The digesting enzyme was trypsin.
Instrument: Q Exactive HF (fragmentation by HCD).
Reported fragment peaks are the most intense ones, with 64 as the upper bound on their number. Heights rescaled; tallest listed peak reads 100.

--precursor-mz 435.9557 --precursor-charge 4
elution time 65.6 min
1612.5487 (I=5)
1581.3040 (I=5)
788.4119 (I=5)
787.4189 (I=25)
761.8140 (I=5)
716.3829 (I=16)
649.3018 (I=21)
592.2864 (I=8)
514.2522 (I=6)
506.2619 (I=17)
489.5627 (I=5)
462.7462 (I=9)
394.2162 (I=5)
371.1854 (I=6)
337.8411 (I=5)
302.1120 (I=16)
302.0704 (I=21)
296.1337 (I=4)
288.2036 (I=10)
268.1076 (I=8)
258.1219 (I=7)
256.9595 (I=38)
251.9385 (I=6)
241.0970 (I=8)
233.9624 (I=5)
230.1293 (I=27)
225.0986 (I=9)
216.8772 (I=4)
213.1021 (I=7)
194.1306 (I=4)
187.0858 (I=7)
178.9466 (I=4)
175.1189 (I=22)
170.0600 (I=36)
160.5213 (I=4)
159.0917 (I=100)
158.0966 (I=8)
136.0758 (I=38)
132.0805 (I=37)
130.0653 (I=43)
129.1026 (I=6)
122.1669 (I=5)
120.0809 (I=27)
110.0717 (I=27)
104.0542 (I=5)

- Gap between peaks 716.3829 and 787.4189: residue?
  Observed difference: 71.0360. Matching residue: alanine (A). Residue mass: 71.0371.

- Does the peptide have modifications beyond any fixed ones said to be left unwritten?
  Modifications to report: none.

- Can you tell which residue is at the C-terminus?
  Arginine (R).

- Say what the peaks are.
  175.1189 is y1 +R; 288.2036 is y2 +L; 716.3829 is y6; 787.4189 is y7 +A; 394.2162 is y7^2+; 462.7462 is y8^2+ +H; 506.2619 is y9^2+ +S; 337.8411 is y9^3+; 592.2864 is y11^2+ +GD; 649.3018 is y12^2+ +N; 258.1219 is b2 +WA; 230.1293 is a2; 225.0986 is int(SH); 296.1337 is int(SHA); 110.0717 is Imm-H; 120.0809 is Imm-F; 159.0917 is Imm-W

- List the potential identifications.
  WAWNGDSHAGSHFLR - 99%

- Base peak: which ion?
  You are looking at Imm-W at m/z 159.0917, which corresponds to the immonium ion of tryptophan.